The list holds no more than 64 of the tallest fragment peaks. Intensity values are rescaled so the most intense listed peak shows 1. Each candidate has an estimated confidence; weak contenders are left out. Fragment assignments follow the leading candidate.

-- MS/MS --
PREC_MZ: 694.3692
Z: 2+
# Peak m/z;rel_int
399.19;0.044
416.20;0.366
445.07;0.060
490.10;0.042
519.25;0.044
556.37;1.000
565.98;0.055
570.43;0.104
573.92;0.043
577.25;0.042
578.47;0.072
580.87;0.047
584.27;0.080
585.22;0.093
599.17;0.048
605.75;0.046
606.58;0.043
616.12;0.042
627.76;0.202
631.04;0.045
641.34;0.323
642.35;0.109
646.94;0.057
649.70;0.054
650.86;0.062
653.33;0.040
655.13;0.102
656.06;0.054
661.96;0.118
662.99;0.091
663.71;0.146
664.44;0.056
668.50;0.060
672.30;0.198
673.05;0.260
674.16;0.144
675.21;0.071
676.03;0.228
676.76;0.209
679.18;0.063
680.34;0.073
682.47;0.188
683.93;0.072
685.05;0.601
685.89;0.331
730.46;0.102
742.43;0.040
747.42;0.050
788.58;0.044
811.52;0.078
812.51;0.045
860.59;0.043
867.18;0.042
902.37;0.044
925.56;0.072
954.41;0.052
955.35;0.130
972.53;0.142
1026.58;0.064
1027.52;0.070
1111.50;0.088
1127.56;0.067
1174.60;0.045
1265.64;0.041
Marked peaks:
* 416.20 = y4
* 641.34 = y6
* 811.52 = y8
* 925.56 = y9
* 1026.58 = y10
* 570.43 = y11^2+
* 577.25 = b5
* 747.42 = b7
* 972.53 = b9
* 399.19 = y4-NH3
* 680.34 = y7-H2O
* 672.30 = b6-H2O
* 730.46 = b7-NH3
* 954.41 = b9-H2O
* 955.35 = b9-NH3
* 685.05 = parent-H2O^2+
* 642.35 = y6 iso1
* 812.51 = y8 iso1
Proposed peptide: FTLTNIGPQPGSR (0.99)
Modifications: none
Elemental formula: C61H98N18O19
Mass error: -1.2 ppm
Bond coverage: 6 of 12
Taxon: Ceratopteris richardii
Precursor neutral mass: 1386.724 Da
Order not fixed by the main ion series: F1-T2, I6-G7, P8-Q9, P10-R13

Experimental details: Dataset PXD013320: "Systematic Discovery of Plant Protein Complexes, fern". Species: Ceratopteris richardii. Experimental condition: run type: fraction series; material: frond extract; extract: native extract, size exclusion chromatography. Peptides were generated by digestion with trypsin. Recorded on Orbitrap Fusion. Fragment tolerance: 0.5 m/z.